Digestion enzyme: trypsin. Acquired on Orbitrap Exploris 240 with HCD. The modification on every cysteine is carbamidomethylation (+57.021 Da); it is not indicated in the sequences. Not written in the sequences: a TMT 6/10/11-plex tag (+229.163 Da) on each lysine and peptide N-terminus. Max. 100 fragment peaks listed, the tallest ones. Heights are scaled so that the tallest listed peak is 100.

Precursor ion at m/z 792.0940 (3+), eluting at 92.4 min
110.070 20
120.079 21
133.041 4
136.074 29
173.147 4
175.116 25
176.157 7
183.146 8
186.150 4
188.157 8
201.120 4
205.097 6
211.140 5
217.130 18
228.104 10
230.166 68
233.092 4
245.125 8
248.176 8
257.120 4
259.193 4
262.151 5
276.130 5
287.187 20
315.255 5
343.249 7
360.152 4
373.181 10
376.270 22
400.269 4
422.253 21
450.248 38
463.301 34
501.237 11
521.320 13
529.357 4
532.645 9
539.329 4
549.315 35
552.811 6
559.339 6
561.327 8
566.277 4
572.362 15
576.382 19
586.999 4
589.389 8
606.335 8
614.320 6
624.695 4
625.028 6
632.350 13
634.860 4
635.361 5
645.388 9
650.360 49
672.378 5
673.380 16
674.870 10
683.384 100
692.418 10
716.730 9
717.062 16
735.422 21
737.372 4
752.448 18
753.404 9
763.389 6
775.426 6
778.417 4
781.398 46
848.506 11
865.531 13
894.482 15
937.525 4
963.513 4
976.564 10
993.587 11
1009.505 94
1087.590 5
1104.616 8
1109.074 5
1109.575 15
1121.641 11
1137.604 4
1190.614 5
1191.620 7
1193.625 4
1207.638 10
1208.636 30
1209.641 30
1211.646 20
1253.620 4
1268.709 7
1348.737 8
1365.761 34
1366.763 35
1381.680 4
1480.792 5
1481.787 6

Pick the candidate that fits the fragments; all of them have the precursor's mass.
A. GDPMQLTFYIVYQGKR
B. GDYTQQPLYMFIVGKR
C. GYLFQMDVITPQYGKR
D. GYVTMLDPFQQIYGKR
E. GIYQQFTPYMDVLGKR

Best fit: D

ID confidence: 99%
Identified fragments: Imm-F 120.079, Imm-Y 136.074, y1+ 175.116, internal VT 201.120, internal TM-CO 205.097, internal PF-CO 217.130, intact tag 230.166, internal TM 233.092, internal PF 245.125, internal QQ 257.120, a1+ 259.193, internal FQ 276.130, b1+ 287.187, internal MLD 360.152, internal PFQ 373.181, a2+ 422.253, b2+ 450.248, internal PFQQ 501.237, a3+ 521.320, b3+ 549.315, y7-NH3++ 552.811, y7++ 561.327, y3-NH3+ 572.362, y3+ 589.389, internal PFQQI 614.320, b4-H2O+ 632.350, y8++ 634.860, y8++ 13C 635.361, b4+ 650.360, y9-NH3++ 674.870, y9++ 683.384, y4-NH3+ 735.422, y4+ 752.448, a5+ 753.404, b5-H2O+ 763.389, b5+ 781.398, y5-NH3+ 848.506, y5+ 865.531, b6+ 894.482, y6-NH3+ 976.564, y6+ 993.587, b7+ 1009.505, y7-NH3+ 1104.616, y7+ 1121.641, b9+ 1253.620, y8+ 1268.709, y9-NH3+ 1348.737, y9+ 1365.761, y9+ 13C 1366.763, b10+ 1381.680, y10+ 1480.792, y10+ 13C 1481.787